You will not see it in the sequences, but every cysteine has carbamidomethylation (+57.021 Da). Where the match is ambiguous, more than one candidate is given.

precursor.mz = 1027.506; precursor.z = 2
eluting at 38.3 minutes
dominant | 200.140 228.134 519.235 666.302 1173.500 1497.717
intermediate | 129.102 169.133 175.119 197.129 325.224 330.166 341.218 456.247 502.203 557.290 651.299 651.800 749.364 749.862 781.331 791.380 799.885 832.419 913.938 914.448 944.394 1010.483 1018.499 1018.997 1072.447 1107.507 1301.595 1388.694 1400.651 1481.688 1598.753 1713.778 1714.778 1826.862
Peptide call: NLLDTPVKTQYDFPSCR (confidence 99%)
Molecular formula: C90H140N24O29S
Calculated monoisotopic mass: 2052.9939 Da
Share of listed intensity explained: 95%
Measured neutral mass: 2052.997 Da
Stretches of unproven order: N1-L2, P14-C16
Annotation:
y1+: 175.119
y4+: 519.235
y5+: 666.302
y6+: 781.331
y7+: 944.394
y8+: 1072.447
y9+: 1173.500
y10+: 1301.595
y10++: 651.299
y11+: 1400.651
y12+: 1497.717
y12++: 749.364
y13+: 1598.753
y13++: 799.885
y14+: 1713.778
y15+: 1826.862
y15++: 913.938
b2+: 228.134
b3+: 341.218
b4+: 456.247
b5+: 557.290
b12+: 1388.694
y4-NH3+: 502.203
y13-NH3++: 791.380
a2+: 200.140
p-H2O++: 1018.499
p-NH3++: 1018.997
int(PV-CO): 169.133
int(PV): 197.129
int(PVK): 325.224
int(LDT): 330.166
y10++ isotope: 651.800
y12++ isotope: 749.862
y15++ isotope: 914.448
y14+ isotope: 1714.778

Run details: Sample conditions: run type: standard. Precursor fragmentation: HCD. Material: synthetic peptides.